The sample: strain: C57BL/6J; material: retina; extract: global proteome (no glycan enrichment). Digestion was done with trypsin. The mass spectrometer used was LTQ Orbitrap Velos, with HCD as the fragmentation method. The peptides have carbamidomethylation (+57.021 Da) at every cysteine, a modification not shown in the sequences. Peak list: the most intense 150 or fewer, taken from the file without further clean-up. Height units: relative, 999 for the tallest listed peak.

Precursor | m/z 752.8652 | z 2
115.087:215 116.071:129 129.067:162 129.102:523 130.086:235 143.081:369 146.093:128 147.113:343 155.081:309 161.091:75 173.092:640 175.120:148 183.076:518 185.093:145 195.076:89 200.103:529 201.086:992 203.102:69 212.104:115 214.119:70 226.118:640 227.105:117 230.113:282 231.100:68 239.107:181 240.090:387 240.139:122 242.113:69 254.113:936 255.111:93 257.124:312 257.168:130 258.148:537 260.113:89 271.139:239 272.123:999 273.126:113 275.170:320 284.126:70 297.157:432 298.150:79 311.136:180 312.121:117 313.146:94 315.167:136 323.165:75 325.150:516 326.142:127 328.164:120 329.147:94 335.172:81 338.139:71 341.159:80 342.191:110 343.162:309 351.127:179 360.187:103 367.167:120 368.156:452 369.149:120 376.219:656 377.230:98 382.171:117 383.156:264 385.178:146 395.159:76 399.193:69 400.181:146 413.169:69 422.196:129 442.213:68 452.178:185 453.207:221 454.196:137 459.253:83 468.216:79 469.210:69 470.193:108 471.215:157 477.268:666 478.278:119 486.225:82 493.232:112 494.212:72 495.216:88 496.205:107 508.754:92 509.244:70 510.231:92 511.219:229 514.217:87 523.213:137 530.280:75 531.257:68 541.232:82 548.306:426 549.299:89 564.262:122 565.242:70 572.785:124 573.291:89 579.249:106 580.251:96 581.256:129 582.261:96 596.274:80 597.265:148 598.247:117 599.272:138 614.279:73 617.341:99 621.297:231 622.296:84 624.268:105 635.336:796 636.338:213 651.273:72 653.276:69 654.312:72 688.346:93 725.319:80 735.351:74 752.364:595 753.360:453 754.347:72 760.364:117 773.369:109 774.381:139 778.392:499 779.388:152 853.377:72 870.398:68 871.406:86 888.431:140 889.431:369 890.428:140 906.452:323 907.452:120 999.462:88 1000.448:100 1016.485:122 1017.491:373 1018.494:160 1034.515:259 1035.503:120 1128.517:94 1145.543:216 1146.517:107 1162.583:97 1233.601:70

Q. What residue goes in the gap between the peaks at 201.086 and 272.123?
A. Difference 71.037, in line with alanine (A) (residue mass 71.037).

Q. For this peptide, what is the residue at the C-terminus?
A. Lysine, i.e. K.

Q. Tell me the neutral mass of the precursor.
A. Multiplying (m/z − 1.00728) by 2 gives a neutral mass of 1503.716 Da.

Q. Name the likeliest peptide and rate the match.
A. EAAAQQQE[+14.0157]SATTQK
Confidence: strong
Close rivals: none

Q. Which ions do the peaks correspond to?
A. 147.113 (y1), 275.170 (y2), 376.219 (y3), 477.268 (y4), 548.306 (y5), 635.336 (y6), 778.392 (y7), 906.452 (y8), 1034.515 (y9), 1162.583 (y10), 1233.601 (y11), 688.346 (y13++), 201.086 (b2), 272.123 (b3), 343.162 (b4), 471.215 (b5), 599.272 (b6), 870.398 (b8), 129.102 (y1-H2O), 130.086 (y1-NH3), 258.148 (y2-NH3), 459.253 (y4-H2O), 888.431 (y8-H2O), 889.431 (y8-NH3), 1016.485 (y9-H2O), 1017.491 (y9-NH3), 508.754 (y9-H2O++), 509.244 (y9-NH3++), 1145.543 (y10-NH3), 572.785 (y10-H2O++), 183.076 (b2-H2O), 254.113 (b3-H2O), 325.150 (b4-H2O), 453.207 (b5-H2O), 454.196 (b5-NH3), 853.377 (b8-NH3), 173.092 (a2), 315.167 (a4), 115.087 (internal AA-CO), 143.081 (internal AA), 185.093 (internal TT-H2O), 200.103 (internal AQ), 203.102 (internal TT), 212.104 (internal TQ-H2O), 214.119 (internal AAA), 230.113 (internal TQ), 257.124 (internal QQ), 271.139 (internal AAQ), 328.164 (internal AQQ), 382.171 (internal QQE[+14.0157]-H2O), 400.181 (internal QQE[+14.0157]), 273.126 (b3 isotope), 573.291 (y10-H2O++ isotope), 636.338 (y6 isotope), 890.428 (y8-NH3 isotope), 907.452 (y8 isotope), 1018.494 (y9-NH3 isotope)

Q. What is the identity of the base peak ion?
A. m/z 272.123 is identified as b3, representing the first 3 residues (EAA), charge 1+.

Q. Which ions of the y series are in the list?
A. y1, y2, y3, y4, y5, y6, y7, y8, y9, y10, y11 and y13.

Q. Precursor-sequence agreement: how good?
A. The calculated m/z equals 752.8655; accordingly, the error equals -0.4 ppm.